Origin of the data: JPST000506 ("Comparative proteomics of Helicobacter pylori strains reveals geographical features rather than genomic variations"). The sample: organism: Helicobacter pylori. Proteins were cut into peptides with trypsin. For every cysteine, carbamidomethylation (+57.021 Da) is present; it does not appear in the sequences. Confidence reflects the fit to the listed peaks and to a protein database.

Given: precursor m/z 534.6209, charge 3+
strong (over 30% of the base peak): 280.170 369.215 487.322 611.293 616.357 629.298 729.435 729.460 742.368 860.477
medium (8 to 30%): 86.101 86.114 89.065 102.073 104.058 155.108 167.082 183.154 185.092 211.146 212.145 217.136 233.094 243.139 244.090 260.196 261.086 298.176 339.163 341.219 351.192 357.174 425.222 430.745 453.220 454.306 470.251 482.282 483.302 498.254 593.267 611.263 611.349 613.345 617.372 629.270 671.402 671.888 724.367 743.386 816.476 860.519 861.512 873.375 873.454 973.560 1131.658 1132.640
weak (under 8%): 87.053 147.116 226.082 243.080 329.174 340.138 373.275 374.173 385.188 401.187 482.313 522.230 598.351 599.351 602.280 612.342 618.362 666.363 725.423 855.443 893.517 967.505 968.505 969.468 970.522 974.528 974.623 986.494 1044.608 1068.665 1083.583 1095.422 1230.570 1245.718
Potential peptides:
* EMPLSAIMLENLLK, 0.99
Mods: none
Chemical formula: C71H124N16O21S2
Mass error: -10.0 ppm
Explained intensity: 46%
Protein match: Flavin prenyltransferase UbiX (ubiX, O26011)
Taxon: Helicobacter pylori
Observed mass: 1600.841 Da
Order taken from the database: E1-M2, P3-L4, L13-K14
Interpreted peaks: 226.08 internal EN-H2O, 233.09 a2, 243.08 b2-H2O, 244.09 internal EN, 260.20 y2, 261.09 b2, 298.18 internal PLS, 339.16 internal LEN-H2O, 340.14 b3-H2O, 357.17 internal LEN, 373.28 y3, 374.17 internal MLE, 430.75 y7^2, 453.22 b4-H2O, 487.32 y4, 598.35 y5-H2O, 599.35 y5-NH3, 611.29 b6-H2O, 616.36 y5, 629.30 b6, 671.40 y12^2, 724.37 b7-H2O, 729.46 y6, 742.37 b7, 860.48 y7, 968.51 b9-H2O, 973.56 y8, 986.49 b9, 1044.61 y9, 1131.66 y10